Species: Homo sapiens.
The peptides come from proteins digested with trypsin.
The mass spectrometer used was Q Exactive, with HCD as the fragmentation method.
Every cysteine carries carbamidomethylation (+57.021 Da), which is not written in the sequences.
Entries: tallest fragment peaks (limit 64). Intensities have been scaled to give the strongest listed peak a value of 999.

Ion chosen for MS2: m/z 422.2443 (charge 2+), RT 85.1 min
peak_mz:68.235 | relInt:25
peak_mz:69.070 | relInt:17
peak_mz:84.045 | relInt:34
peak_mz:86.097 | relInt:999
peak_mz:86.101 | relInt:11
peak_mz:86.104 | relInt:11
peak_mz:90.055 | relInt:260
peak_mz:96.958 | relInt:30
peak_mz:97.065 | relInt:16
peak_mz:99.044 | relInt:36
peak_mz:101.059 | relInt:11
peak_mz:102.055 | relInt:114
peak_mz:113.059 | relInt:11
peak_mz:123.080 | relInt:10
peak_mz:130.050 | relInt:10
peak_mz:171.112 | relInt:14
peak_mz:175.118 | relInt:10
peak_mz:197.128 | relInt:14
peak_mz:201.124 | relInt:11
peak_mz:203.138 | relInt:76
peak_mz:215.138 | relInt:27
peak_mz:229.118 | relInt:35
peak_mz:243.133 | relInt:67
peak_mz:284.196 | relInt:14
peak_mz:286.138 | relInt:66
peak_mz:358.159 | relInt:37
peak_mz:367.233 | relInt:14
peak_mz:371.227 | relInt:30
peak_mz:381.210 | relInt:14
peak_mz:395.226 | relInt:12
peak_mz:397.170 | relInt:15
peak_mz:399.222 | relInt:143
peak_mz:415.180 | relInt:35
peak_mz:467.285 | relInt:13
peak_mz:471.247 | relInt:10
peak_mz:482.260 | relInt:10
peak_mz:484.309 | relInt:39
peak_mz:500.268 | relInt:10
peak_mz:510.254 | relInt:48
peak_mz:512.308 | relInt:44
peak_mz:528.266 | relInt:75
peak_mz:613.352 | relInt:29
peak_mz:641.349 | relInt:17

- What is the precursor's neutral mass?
  A neutral mass of 842.474 Da follows from (m/z − 1.00728) × 2.

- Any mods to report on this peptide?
  No, none.

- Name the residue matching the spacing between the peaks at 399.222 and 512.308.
  Taking the difference yields 113.086, in agreement with leucine or isoleucine (L/I), residue mass 113.084.

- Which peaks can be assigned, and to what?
  84.045 is imm. E-H2O | 86.097 is imm. L/I | 90.055 is y1 | 102.055 is imm. E | 171.112 is b2 | 201.124 is internal-LD-CO | 203.138 is y2 | 215.138 is internal-IE-CO | 229.118 is internal-LD | 243.133 is internal-IE | 284.196 is b3 | 286.138 is internal-GLD | 358.159 is internal-DIE | 371.227 is a4 | 381.210 is b4-H2O | 399.222 is b4 | 471.247 is internal-LDIE | 484.309 is a5 | 512.308 is b5 | 613.352 is a6 | 641.349 is b6

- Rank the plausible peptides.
  LGLDIEIA (confident)

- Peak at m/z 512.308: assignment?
  The ion observed at m/z 512.308 is b5. It represents the first 5 residues (LGLDI), charge 1+.

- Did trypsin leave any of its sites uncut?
  No, none.